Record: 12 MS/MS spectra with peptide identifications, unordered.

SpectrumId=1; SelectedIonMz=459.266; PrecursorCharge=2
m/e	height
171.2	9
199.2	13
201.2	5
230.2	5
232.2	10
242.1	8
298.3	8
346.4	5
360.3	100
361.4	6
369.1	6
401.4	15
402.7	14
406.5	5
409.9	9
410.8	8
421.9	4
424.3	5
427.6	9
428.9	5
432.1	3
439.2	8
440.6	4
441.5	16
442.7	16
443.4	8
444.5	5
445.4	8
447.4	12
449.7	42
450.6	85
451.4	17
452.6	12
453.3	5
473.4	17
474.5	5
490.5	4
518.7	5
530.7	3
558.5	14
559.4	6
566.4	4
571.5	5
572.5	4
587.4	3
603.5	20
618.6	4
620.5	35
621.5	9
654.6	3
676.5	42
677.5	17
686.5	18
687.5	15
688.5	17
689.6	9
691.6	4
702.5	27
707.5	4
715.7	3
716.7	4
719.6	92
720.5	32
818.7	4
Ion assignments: 199.2 -> b2, 232.2 -> y2, 298.3 -> b3, 360.3 -> y3, 361.4 -> y3+i, 409.9 -> y7^2, 445.4 -> b4, 450.6 -> precursor-H2O^2, 473.4 -> y4, 474.5 -> y4+i, 558.5 -> b5, 559.4 -> b5+i, 620.5 -> y5, 621.5 -> y5+i, 686.5 -> b6, 702.5 -> y6-NH3, 719.6 -> y6, 720.5 -> y6+i, 818.7 -> y7
Top hit: VVVM(ox)LQGR
Chance of being right: 0.99

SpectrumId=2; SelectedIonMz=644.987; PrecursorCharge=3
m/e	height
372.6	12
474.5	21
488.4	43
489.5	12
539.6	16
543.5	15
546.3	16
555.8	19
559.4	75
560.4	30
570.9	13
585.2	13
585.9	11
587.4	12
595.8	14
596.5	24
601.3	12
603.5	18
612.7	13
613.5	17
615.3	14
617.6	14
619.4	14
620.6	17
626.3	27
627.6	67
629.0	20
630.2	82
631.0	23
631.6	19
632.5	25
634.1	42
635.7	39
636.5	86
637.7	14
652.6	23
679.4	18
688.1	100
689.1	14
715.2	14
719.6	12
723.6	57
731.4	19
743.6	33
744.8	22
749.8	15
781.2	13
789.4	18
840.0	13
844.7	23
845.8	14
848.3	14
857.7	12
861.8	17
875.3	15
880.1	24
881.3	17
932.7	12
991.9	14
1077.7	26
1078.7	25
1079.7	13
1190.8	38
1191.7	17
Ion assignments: 372.6 -> y7^2, 474.5 -> b5, 488.4 -> y4, 489.5 -> y4+i, 539.6 -> b10^2, 559.4 -> y5, 560.4 -> y5+i, 613.5 -> y6-NH3, 630.2 -> y6, 652.6 -> b12^2, 688.1 -> b13^2, 723.6 -> b14^2, 731.4 -> b7-H2O, 743.6 -> y7, 781.2 -> y14^2, 844.7 -> b16^2, 880.1 -> b17^2, 1077.7 -> b10, 1190.8 -> b11, 1191.7 -> b11+i
Top hit: ADDATQFNDVILAANQAR
Chance of being right: 0.90

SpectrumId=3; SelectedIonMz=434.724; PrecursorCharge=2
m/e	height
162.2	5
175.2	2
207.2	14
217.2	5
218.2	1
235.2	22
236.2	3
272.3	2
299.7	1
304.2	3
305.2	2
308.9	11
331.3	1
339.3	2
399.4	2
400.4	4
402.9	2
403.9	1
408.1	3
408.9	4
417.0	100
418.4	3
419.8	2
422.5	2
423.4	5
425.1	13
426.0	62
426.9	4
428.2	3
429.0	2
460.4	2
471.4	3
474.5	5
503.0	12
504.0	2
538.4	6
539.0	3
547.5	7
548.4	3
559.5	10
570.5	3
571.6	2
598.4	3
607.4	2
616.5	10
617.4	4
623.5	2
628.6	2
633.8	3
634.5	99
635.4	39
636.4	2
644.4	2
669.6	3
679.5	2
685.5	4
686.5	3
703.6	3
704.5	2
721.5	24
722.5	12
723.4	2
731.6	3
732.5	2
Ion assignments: 207.2 -> a2, 217.2 -> b2-H2O, 235.2 -> b2, 304.2 -> b3-H2O, 308.9 -> y6-H2O^2, 331.3 -> y3, 426.0 -> precursor-H2O^2, 538.4 -> b5, 547.5 -> y5, 548.4 -> y5+i, 616.5 -> y6-H2O, 634.5 -> y6, 635.4 -> y6+i, 721.5 -> y7, 722.5 -> b7, 723.4 -> b7+i
Top hit: FSSSELAK
Chance of being right: 0.99

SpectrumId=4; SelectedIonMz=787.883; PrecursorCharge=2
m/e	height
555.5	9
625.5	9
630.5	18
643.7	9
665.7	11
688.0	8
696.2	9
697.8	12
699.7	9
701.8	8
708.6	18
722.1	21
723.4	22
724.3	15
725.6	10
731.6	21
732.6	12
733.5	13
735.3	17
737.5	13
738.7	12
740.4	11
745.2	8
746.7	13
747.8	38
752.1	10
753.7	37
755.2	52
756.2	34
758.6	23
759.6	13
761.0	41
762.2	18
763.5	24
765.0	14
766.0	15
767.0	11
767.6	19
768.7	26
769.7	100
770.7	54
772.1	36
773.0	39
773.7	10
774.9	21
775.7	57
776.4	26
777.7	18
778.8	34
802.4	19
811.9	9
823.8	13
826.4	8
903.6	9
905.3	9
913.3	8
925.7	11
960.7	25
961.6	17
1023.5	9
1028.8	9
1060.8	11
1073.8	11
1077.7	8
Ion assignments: 630.5 -> y6, 731.6 -> y7 or y15^2, 778.8 -> precursor-H2O^2, 802.4 -> y8, 826.4 -> b9-H2O, 960.7 -> y10, 961.6 -> y10+i, 1073.8 -> y11
Top hit: LDDASISAATPADAEK
Chance of being right: 0.90

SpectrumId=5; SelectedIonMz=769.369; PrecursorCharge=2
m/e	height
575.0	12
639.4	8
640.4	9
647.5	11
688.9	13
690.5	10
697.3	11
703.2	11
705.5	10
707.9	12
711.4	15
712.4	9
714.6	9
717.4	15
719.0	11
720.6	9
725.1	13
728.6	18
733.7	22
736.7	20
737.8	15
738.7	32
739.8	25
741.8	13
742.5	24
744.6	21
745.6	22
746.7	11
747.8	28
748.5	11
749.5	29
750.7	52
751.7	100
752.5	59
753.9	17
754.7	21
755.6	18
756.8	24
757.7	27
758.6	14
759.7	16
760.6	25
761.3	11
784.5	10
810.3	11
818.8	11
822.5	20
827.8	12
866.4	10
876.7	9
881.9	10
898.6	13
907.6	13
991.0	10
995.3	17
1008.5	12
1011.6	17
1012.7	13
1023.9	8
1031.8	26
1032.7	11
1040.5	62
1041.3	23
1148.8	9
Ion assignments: 640.4 -> y6 or b5, 697.3 -> y7, 760.6 -> precursor-H2O^2, 784.5 -> y8, 898.6 -> b8 or y9, 1011.6 -> y10, 1012.7 -> y10+i, 1148.8 -> y11
Top hit: FLEHINSGEGGSYK
Chance of being right: 0.90

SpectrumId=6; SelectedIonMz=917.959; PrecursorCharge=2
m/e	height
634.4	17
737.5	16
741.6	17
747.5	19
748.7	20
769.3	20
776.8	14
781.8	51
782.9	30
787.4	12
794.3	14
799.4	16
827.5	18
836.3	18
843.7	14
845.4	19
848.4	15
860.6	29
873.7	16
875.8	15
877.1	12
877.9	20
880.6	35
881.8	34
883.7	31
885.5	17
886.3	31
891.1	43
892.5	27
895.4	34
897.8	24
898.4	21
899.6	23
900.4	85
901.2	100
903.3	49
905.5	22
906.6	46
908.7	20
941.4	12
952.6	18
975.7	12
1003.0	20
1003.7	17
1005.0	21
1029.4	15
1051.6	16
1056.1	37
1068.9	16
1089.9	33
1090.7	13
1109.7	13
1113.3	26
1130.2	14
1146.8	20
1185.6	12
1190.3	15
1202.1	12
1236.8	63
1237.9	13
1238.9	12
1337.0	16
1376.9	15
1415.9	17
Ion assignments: 634.4 -> y6, 747.5 -> y7, 776.8 -> y15^2, 1089.9 -> y11, 1090.7 -> y11+i, 1236.8 -> y12, 1237.9 -> y12+i, 1415.9 -> b14
Top hit: SPVSEVM(ox)SSPAITLSADK
Chance of being right: 0.90

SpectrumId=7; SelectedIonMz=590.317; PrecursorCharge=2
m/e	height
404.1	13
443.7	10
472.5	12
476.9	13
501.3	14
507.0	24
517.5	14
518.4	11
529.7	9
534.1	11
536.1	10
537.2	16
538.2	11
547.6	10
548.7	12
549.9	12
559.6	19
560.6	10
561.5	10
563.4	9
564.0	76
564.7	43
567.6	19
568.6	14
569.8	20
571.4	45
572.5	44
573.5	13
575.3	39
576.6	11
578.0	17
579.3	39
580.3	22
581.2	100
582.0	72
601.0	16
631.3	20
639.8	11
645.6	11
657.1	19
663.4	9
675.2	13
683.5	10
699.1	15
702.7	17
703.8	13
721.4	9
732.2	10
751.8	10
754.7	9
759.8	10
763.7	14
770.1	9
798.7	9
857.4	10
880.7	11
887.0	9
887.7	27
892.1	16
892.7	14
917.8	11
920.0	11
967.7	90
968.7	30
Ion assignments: 581.2 -> precursor-H2O^2, 967.7 -> y8, 968.7 -> y8+i
Top hit: IVSETFQDIK
Chance of being right: 0.95

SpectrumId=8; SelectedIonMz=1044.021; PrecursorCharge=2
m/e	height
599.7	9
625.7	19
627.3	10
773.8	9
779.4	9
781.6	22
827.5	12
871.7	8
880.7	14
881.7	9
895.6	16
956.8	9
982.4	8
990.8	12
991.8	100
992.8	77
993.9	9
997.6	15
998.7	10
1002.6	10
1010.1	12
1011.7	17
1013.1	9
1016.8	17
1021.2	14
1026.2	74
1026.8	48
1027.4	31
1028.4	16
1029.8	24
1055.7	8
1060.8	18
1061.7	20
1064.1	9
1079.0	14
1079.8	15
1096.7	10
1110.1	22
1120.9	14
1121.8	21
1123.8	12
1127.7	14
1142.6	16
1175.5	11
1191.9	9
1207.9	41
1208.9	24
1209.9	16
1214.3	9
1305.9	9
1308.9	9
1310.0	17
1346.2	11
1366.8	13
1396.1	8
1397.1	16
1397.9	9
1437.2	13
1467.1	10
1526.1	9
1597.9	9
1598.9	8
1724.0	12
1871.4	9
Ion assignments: 625.7 -> y5, 779.4 -> b7, 880.7 -> b8, 881.7 -> b8+i, 991.8 -> y9, 992.8 -> y9+i, 1096.7 -> b10, 1120.9 -> y10, 1175.5 -> b11-H2O, 1207.9 -> y11, 1208.9 -> y11+i, 1308.9 -> y12, 1396.1 -> y13
Top hit: DQTFAESTSEPGLVFLFAK
Chance of being right: 0.90

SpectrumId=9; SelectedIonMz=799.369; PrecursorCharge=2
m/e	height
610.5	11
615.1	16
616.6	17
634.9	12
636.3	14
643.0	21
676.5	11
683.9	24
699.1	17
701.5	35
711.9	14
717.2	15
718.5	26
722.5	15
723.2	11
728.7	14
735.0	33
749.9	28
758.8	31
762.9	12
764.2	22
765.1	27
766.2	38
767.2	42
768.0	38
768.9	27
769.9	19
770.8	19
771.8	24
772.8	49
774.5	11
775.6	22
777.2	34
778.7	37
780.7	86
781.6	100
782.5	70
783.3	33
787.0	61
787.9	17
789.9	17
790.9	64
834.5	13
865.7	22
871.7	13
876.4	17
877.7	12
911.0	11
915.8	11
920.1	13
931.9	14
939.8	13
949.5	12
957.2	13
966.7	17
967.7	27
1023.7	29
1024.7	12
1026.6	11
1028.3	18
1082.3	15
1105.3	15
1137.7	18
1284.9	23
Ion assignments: 643.0 -> y11^2, 790.9 -> precursor-H2O^2, 834.5 -> b8, 865.7 -> y7, 966.7 -> y8, 1023.7 -> y9, 1024.7 -> y9+i, 1137.7 -> y10, 1284.9 -> y11
Top hit: LAEFNGTTM(ox)DNNVR
Chance of being right: 0.90

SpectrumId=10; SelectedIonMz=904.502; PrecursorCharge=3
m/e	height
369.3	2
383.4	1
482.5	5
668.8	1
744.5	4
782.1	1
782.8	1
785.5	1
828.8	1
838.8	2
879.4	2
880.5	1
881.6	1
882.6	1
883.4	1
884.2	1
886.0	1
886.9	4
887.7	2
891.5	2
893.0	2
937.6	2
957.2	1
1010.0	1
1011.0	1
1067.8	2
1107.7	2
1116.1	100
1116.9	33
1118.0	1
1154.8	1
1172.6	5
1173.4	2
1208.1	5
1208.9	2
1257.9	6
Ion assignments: 482.5 -> b5, 1116.1 -> y20^2, 1172.6 -> y21^2, 1208.1 -> y22^2
Top hit: VVVAIPIFNGFTALDAIGPYEVLHR
Chance of being right: 0.90

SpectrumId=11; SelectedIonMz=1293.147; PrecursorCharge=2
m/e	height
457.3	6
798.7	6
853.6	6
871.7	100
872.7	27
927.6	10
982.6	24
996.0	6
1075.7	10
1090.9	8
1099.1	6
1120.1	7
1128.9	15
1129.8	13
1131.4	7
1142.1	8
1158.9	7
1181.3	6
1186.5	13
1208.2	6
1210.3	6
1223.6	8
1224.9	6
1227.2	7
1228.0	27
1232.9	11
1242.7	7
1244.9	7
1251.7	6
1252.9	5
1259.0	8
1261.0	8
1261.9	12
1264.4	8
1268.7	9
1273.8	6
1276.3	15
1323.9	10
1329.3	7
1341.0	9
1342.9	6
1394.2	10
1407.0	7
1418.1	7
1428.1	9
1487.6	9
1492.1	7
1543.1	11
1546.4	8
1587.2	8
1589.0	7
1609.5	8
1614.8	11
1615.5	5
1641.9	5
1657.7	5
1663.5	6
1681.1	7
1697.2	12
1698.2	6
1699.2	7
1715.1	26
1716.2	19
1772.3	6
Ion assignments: 798.7 -> b8-NH3, 853.6 -> y8-H2O, 871.7 -> y8, 872.7 -> y8+i, 927.6 -> b9-NH3, 982.6 -> y9-NH3, 1128.9 -> y10, 1129.8 -> y10+i, 1158.9 -> b11, 1228.0 -> y11, 1341.0 -> b13-H2O, 1428.1 -> y13, 1543.1 -> y14, 1587.2 -> b15, 1641.9 -> y15, 1697.2 -> b16-H2O, 1715.1 -> b16, 1716.2 -> b16+i
Top hit: QGITSTNIEVDTVVEQPPVQESSK
Chance of being right: 0.90

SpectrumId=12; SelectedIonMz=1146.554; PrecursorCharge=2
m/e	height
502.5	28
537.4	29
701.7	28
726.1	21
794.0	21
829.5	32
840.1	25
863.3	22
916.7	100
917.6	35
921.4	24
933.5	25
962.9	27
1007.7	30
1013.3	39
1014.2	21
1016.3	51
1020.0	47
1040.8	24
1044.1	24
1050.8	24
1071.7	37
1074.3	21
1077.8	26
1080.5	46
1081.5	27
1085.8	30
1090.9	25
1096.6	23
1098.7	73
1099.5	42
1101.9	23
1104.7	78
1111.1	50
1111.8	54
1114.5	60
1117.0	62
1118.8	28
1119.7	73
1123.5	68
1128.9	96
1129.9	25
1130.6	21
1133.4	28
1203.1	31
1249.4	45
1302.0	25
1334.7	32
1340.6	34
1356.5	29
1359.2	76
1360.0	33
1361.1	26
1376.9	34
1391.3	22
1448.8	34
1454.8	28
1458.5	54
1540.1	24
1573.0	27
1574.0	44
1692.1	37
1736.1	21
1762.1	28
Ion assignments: 701.7 -> y6, 829.5 -> y7, 916.7 -> y8, 917.6 -> y8+i, 1117.0 -> y10, 1302.0 -> y12, 1359.2 -> y13, 1376.9 -> b14, 1573.0 -> y15, 1574.0 -> b16-H2O, 1762.1 -> b18
Top hit: SDSISTEDVGGQTVSQVADLQR
Chance of being right: 0.90

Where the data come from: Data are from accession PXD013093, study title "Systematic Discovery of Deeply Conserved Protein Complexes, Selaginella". Sampled organism(s): Selaginella moellendorffii. The proteins were cleaved with trypsin. The instrument was Orbitrap Fusion Lumos. The fragment scans are low resolution (about ±0.5 m/z).